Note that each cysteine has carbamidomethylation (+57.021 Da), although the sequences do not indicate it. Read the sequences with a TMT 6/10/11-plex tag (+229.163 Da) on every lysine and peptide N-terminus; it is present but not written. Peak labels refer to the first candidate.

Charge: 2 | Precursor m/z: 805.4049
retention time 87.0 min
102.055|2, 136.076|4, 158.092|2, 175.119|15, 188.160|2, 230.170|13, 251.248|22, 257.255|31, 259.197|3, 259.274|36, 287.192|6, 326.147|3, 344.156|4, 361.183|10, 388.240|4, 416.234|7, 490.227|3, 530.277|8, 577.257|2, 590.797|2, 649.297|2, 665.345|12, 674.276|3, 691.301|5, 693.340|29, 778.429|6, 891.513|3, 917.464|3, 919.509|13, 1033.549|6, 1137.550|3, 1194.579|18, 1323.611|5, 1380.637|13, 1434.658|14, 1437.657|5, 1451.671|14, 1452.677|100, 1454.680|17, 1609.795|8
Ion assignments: 175.119 = y1 +R, 361.183 = y3 +GE, 490.227 = y4 +E, 577.257 = y5 +S, 691.301 = y6 +N, 917.464 = y8 +LI, 1137.550 = y10 +GY, 1194.579 = y11 +G, 1323.611 = y12 +E, 287.192 = b1 +G, 416.234 = b2 +E, 530.277 = b4 +GG, 693.340 = b5 +Y, 919.509 = b7 +LI, 1033.549 = b8 +N, 158.092 = y1-NH3, 344.156 = y3-NH3, 674.276 = y6-NH3, 259.197 = a1, 388.240 = a2, 665.345 = a5, 891.513 = a7, 1609.795 = p, 102.055 = Imm-E, 136.076 = Imm-Y, 230.170 = intact tag
Best hit: GEGGYLINSEGER (99%)
PTMs: only the fixed ones
Elemental formula: C65[13C]4H109N18[15N]O25
Calculated monoisotopic mass: 1608.7947 Da
Mass error: +0.4 ppm
Explained intensity: 41%
Backbone bonds with an ion: 10 of 12
Protein: Succinate dehydrogenase (Ubiquinone) flavoprotein subunit (MGAL_10B018239, A0A8B6D2H6)
Species: Mytilus galloprovincialis
Order not shown by the fragments: G11-E12

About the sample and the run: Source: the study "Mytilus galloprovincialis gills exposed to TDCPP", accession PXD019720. The sample originates from Mytilus galloprovincialis. Proteins were cut into peptides with trypsin. Measured on LTQ Orbitrap Elite.